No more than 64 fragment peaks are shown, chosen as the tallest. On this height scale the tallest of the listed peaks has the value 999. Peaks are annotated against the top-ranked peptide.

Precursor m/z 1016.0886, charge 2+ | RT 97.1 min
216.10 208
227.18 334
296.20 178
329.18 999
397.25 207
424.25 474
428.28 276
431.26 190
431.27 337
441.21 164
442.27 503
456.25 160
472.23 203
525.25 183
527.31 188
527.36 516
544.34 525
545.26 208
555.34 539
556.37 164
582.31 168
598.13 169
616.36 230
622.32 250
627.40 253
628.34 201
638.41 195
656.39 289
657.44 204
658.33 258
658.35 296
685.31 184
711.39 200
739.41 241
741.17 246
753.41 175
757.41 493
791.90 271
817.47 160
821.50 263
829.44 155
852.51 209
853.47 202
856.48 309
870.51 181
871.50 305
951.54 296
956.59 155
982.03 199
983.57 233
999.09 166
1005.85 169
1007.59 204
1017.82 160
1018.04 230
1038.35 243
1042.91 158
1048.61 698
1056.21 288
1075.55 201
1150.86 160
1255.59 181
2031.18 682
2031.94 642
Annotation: b3-18 296.20, LSQ internal 329.18, b4-18 424.25, y4 431.26, b4 442.27, y5-17 527.31, y5 544.34, b5 555.34, b6 656.39, y6 657.44, b7-18 753.41, b8-17 853.47, b8 870.51, b9 983.57, precursor-17^2+ 1007.59, y9 1048.61, precursor 2031.18
Proposed sequence: LLSQLTDVIVEYLLGQVK, probability 90%
Modifications: none
Formula: C94H159N21O28
Monoisotopic mass: 2030.1663 Da

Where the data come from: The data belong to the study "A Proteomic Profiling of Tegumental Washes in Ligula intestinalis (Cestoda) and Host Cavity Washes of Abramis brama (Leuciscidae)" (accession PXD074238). Sample details: extract: PBS wash with protease inhibitors. Proteins were proteolysed with trypsin. Source instrument: timsTOF Pro.